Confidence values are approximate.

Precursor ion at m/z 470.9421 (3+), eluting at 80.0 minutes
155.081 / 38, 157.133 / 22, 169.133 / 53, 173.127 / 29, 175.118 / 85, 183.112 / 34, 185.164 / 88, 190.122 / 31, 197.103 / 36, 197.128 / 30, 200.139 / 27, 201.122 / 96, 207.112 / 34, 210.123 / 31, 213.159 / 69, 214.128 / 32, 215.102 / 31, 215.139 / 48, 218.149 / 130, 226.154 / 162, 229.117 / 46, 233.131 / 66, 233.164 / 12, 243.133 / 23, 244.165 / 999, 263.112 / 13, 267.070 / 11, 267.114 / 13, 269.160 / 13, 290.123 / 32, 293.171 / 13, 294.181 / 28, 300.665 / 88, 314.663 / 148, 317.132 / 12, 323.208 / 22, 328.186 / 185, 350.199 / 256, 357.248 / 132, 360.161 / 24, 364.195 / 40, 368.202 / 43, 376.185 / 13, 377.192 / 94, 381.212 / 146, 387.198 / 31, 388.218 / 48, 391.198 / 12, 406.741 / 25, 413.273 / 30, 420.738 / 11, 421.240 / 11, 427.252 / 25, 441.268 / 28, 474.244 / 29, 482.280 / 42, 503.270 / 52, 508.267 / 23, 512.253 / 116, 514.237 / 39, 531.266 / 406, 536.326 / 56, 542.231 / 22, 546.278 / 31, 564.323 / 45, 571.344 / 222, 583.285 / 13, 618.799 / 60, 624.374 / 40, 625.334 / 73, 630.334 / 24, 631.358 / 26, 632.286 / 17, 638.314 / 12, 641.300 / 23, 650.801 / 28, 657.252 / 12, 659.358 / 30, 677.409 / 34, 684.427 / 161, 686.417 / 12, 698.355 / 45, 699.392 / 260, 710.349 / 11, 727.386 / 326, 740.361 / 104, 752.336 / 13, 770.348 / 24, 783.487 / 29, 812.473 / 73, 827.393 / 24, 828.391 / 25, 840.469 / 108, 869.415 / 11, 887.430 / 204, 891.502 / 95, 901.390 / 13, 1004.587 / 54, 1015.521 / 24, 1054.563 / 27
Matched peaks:
244.165,y2 +PK
357.248,y3 +I
571.344,y5 +VD
684.427,y6 +L
783.487,y7 +V
624.374,y12++
377.192,b3 +YGR
474.244,b4 +P
531.266,b5 +G
314.663,b6++ +P
727.386,b7 +V
364.195,b7++
840.469,b8 +L
420.738,b8++
1054.563,b10 +VD
226.154,y2-H2O
514.237,b5-NH3
503.270,a5
699.392,a7
812.473,a8
155.081,int. PG
169.133,int. PV-CO
185.164,int. VL-CO
197.128,int. PV
201.122,int. DI-CO
213.159,int. VL
214.128,int. GR
215.102,int. VD
229.117,int. DI
328.186,int. LVD
368.202,int. GRPG
427.252,int. VLVD
441.268,int. LVDI
421.240,b8++ 13C
Putative IDs:
  YGRPGPVLVDIPK | very high
Mods: none; Intensity explained: 60%; Bonds covered: 9 of 12; Observed mass: 1409.804 Da; Stretches of unproven order: G2-R3, V9-D10, P12-K13

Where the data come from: Digestion: trypsin. MS used: Q Exactive.